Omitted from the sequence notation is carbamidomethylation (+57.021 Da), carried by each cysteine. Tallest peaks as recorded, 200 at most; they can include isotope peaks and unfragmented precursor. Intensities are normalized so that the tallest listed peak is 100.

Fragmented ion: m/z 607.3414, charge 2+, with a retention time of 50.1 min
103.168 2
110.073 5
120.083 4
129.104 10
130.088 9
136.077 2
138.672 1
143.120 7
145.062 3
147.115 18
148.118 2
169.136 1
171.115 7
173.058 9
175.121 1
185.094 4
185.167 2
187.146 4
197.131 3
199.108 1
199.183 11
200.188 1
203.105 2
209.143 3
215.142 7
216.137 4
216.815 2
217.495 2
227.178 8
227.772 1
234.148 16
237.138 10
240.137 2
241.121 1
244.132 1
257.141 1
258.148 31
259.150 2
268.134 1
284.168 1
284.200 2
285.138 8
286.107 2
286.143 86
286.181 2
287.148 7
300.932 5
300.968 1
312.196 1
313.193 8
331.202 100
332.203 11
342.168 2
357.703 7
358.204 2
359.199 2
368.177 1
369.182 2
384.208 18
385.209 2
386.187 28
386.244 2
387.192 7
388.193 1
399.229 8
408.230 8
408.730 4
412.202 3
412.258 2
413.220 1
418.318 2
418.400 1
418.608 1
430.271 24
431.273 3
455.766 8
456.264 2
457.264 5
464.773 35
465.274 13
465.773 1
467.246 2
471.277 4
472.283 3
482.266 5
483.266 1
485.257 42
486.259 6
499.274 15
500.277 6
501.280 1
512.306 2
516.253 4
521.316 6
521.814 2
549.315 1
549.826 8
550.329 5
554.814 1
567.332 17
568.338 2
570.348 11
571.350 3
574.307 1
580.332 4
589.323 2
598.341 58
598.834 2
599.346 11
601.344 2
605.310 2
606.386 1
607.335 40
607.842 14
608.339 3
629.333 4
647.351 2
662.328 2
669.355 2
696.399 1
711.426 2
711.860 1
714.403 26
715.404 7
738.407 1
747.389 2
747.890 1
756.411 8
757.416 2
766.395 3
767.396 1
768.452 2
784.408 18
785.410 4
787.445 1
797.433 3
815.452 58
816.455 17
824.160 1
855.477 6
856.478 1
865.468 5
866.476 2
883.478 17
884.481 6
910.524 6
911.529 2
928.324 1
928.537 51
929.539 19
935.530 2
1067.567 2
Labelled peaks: 331.202 is y3+, 286.143 is b3+, 815.452 is y7+, 928.537 is y8+, 485.257 is int TFHV, 464.773 is y8++, 258.148 is a3+, 386.187 is int TFH, 714.403 is y6+, 430.271 is y4+, 929.539 is y8+ iso1, 384.208 is int FHV, 147.115 is y1+, 784.408 is b7+, 567.332 is y5+, 883.478 is b8+, 816.455 is y7+ iso1, 234.148 is y2+, 499.274 is int LTFH, 465.274 is y8++ iso1, 199.183 is int IL-CO, 332.203 is y3+ iso1, 237.138 is int HV, 129.104 is y1-H2O+, 173.058 is b2+, 130.088 is y1-NH3+, 313.193 is y3-H2O+, 408.230 is y7++, 399.229 is b4+, 455.766 is y8-H2O++, 756.411 is a7+, 285.138 is int FH, 227.178 is int IL, 549.826 is y10++, 143.120 is int GI-CO, 715.404 is y6+ iso1, 171.115 is int GI, 387.192 is int TFH iso1, 287.148 is b3+ iso1, 215.142 is int LT, 357.703 is y6++, 884.481 is b8+ iso1, 855.477 is a8+, 500.277 is int LTFH iso1, 521.316 is y9++, 486.259 is int TFHV iso1, 910.524 is y8-H2O+, 110.073 is Imm-H, 482.266 is b5-H2O+, 865.468 is b8-H2O+, 550.329 is y10++ iso1, 629.333 is b6-H2O+, 785.410 is b7+ iso1, 185.094 is int PS, 120.083 is Imm-F, 216.137 is y2-H2O+, 187.146 is int LT-CO, 408.730 is y7++ iso1, 797.433 is y7-H2O+, 766.395 is b7-H2O+, 209.143 is int HV-CO, 431.273 is y4+ iso1, 197.131 is int VP, 145.062 is a2+, 521.814 is y9++ iso1, 284.200 is int GIL, 647.351 is b6+, 412.258 is y4-H2O+, 456.264 is y8-H2O++ iso1, 385.209 is int FHV iso1, 757.416 is a7+ iso1, 568.338 is y5+ iso1, 358.204 is y6++ iso1, 512.306 is y9-H2O++, 911.529 is y8-H2O+ iso1, 1067.567 is b10+, 259.150 is a3+ iso1, 866.476 is b8-H2O+ iso1, 148.118 is y1+ iso1, 268.134 is b3-H2O+, 696.399 is y6-H2O+, 856.478 is a8+ iso1, 767.396 is b7-H2O+ iso1, 465.773 is y8++ iso2, 388.193 is int TFH iso2, 284.168 is y5++, 257.141 is int FH-CO, 483.266 is b5-H2O+ iso1, 368.177 is int TFH-H2O, 200.188 is int IL-CO iso1, 501.280 is int LTFH iso2, 169.136 is int VP-CO
Peptide matches:
* DGILTFHVPSK | confident
Elemental formula: C56H88N14O16
Error: +14.8 ppm
Intensity explained: 80%
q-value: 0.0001
From protein: YvlB/LiaX N-terminal domain-containing protein (RAK27_08825, A0AAW9JT34)
Location: 169-179
Protein's organism: Carnobacterium maltaromaticum
Precursor neutral mass: 1212.668 Da

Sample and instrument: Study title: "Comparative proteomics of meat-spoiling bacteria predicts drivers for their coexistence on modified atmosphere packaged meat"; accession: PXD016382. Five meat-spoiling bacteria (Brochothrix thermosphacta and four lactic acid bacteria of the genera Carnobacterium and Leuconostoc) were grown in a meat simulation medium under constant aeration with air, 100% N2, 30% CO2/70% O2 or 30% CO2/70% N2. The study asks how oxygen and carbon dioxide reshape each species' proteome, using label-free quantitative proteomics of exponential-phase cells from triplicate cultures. Recorded for this sample: material: bacterial cells; medium: meat simulation medium; time: exponential growth phase. The proteins underwent trypsin digestion. How were the spectra acquired? On Q Exactive HF-X, using HCD.